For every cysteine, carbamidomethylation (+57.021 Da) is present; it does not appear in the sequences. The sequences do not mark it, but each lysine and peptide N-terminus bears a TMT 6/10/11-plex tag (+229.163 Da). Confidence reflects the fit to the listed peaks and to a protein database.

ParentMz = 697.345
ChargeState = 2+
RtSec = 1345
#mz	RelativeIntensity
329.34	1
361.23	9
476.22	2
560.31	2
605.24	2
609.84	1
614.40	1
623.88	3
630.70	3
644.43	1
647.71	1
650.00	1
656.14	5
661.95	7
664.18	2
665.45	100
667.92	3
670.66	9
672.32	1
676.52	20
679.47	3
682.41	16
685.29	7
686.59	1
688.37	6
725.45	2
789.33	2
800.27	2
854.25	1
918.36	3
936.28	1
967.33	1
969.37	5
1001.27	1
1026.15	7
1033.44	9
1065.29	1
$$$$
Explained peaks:
mz,ion
361.23,y(3) +GER
476.22,y(4) +N[Deamidated]
605.24,y(5) +E
789.33,b(5)
918.36,b(6) +E
1033.44,b(7) +N[Deamidated]
688.37,precursor-18(2+)
Candidate: VAM[Oxidation]LEEN[Deamidated]GER
Confidence: 0.55
Neutral mass: 1392.675 Da

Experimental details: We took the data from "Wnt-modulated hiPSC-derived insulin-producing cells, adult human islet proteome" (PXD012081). The biological source of the sample is Homo sapiens. Experimental condition: run type: fraction series; material: hiPSC-derived pancreatic endocrine cells and adult pancreatic islets (mixed in TMT pool); extract: basic pH reversed-phase peptide fraction. Protease for the digest: trypsin. MS instrument: Orbitrap Fusion | fragmentation: CID. MS2 resolution: low (0.5 m/z tolerance).